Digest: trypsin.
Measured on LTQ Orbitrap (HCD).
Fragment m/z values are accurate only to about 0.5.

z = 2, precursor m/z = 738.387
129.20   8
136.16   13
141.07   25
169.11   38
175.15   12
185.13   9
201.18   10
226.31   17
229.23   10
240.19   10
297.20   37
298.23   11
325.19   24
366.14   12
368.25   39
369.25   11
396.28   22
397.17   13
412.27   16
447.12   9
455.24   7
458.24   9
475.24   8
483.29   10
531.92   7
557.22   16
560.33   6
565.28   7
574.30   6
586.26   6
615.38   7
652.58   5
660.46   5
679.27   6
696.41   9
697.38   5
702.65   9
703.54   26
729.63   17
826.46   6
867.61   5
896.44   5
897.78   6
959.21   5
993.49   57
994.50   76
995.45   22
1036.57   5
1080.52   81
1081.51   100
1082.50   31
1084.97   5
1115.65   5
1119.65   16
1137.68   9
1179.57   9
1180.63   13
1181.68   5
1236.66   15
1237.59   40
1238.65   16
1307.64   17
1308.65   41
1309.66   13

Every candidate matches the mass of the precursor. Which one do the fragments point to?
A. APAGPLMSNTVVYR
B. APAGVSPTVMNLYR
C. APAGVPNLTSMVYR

The answer is APAGVSPTVMNLYR, option B. Series b and y, matched ions: 9 for A, 15 for B and 10 for C.

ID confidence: almost certain
Peak identities: y1 at 175.15; y4 at 565.28; y5 at 696.41; y7 at 896.44; y8 at 993.49; y9 at 1080.52; y10 at 1179.57; y11 at 1236.66; y12 at 1307.64; b2 at 169.11; b3 at 240.19; b4 at 297.20; b5 at 396.28; b6 at 483.29; y5-NH3 at 679.27; y9-H2O²⁺ at 531.92; a2 at 141.07; a5 at 368.25; a6 at 455.24; precursor-H2O²⁺ at 729.63; imm(Y) at 136.16; y5 isotope at 697.38